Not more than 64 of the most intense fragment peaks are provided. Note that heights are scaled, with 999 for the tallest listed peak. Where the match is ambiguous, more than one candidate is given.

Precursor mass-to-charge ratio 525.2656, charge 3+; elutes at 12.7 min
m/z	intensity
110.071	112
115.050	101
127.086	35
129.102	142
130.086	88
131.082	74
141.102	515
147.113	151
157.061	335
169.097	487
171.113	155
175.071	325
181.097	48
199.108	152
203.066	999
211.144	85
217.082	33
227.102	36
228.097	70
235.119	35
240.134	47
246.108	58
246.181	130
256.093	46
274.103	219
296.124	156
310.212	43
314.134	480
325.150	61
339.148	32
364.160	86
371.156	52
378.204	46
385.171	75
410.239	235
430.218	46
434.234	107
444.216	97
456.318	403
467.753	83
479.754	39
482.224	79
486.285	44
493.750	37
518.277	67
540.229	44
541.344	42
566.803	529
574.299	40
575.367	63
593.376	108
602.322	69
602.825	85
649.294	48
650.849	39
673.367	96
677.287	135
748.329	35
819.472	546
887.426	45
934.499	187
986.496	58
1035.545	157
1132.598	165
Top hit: SDAPAPTDPEHPLVK
Estimated confidence: 99%
Could also be: -
Elemental formula: C69H108N18O24
Precursor mass error: -2.2 ppm
Matched intensity: 86%
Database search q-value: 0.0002
Species: Coprothermobacter proteolyticus
Measured neutral mass: 1572.775 Da
Peak assignments: 203.066 is b2 | 819.472 is y7 | 566.803 is y10(2+) | 141.102 is int AP-28 | 169.097 is int AP | 314.134 is int PTD | 456.318 is y4 | 175.071 is a2 | 410.239 is y7(2+) | 274.103 is b3 | 934.499 is y8 | 1132.598 is y10 | 1035.545 is y9 | 296.124 is int PTD-18 | 171.113 is int PT-28 | 199.108 is int PT | 147.113 is y1 | 129.102 is y1-18 | 677.287 is int PTDPEH | 246.181 is y2 | 110.071 is H immonium | 593.376 is y5 | 434.234 is y12(3+) | 673.367 is int PEHPLV | 130.086 is y1-17 | 364.160 is int PEH | 211.144 is int PL | 602.825 is y11(2+) 13C | 467.753 is y8(2+) | 482.224 is int PAPTD | 385.171 is int APTD | 602.322 is y11(2+) | 518.277 is y9(2+) | 246.108 is a3 | 371.156 is b4 | 181.097 is int PT-18 | 240.134 is int APA | 256.093 is b3-18 | 540.229 is int PTDPE | 310.212 is int PLV | 574.299 is int PEHPL | 650.849 is y12(2+) | 227.102 is int PE | 235.119 is int HP | 217.082 is int TD

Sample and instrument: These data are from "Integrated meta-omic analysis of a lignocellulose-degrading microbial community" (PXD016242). The sample: organism: SEM1b microbial consortium (Ruminiclostridium thermocellum, Coprothermobacter proteolyticus, Methanothermobacter thermautotrophicus and others); material: cells from culture; medium: spruce cellulose medium; time: 13 h. Proteins were cut into peptides with trypsin. Mass spectrometer Q Exactive, fragmentation HCD.